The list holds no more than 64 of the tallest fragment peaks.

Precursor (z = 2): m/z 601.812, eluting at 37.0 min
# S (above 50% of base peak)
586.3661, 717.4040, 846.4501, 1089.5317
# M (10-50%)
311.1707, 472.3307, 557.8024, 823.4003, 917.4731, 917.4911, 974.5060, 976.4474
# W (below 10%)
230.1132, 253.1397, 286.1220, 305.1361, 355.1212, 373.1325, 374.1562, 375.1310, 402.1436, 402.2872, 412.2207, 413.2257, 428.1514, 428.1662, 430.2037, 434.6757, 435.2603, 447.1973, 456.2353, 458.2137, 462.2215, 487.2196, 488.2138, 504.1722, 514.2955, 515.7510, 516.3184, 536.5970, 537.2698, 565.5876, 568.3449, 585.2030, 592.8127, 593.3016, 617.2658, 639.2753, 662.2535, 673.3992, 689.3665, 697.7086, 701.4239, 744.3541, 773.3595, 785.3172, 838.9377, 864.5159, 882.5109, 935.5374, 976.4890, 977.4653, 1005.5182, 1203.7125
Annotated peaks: y4 (472.3307), y5 (586.3661), y6 (717.4040), y7 (846.4501), y8 (917.4911), y9 (974.5060), y10 (1089.5317), b6 (617.2658), b8-NH3 (785.3172), parent-H2O 2+ (592.8127), parent-NH3 2+ (593.3016), internal N[+0.9840]GAE (373.1325), internal EMN (375.1310)
Candidate peptides:
1. LN[+0.9840]GAEMNALLR [firm, 99%]
Modified residues: deamidation on N2; Chemical formula: C50H87N15O17S; Explained intensity: 55%; Bond coverage: 7 of 10; Protein match: DNA mismatch repair protein MutL (mutL, B8H173); Location: 594-604; Protein's organism: Caulobacter vibrioides

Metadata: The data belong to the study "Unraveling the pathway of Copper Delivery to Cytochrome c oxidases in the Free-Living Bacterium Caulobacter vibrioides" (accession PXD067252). Source species: Caulobacter vibrioides NA1000. Recorded for this sample: strain: NA1000; material: whole cells. The enzyme used for digestion was trypsin. MS/MS acquired on timsTOF Pro.